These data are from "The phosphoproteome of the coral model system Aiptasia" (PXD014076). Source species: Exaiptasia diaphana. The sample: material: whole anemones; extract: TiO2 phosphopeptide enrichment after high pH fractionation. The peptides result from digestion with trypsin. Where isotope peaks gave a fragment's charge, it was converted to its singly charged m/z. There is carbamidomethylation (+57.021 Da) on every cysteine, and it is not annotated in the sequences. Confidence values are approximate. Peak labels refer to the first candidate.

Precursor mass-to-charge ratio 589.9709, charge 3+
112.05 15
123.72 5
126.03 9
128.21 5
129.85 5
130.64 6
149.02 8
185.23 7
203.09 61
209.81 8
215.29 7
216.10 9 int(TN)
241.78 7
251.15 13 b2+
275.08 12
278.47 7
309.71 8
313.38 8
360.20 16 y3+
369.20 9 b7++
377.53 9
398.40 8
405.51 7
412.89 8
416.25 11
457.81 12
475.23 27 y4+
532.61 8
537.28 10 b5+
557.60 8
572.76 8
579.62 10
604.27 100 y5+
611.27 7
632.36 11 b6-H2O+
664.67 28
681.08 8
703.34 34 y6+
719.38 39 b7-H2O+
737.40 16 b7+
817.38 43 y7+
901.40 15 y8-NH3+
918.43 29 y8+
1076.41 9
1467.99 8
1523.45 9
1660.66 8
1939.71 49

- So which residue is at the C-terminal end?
  Residue: arginine (R).

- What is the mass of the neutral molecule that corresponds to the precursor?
  With 1.00728 as the proton mass, (m/z − 1.00728) × 3 = 1766.891 Da.

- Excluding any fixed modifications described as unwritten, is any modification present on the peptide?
  No, none.

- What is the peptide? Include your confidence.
  IHNATISITNVEDANR (confidence 0.99)

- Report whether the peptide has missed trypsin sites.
  No missed cleavages.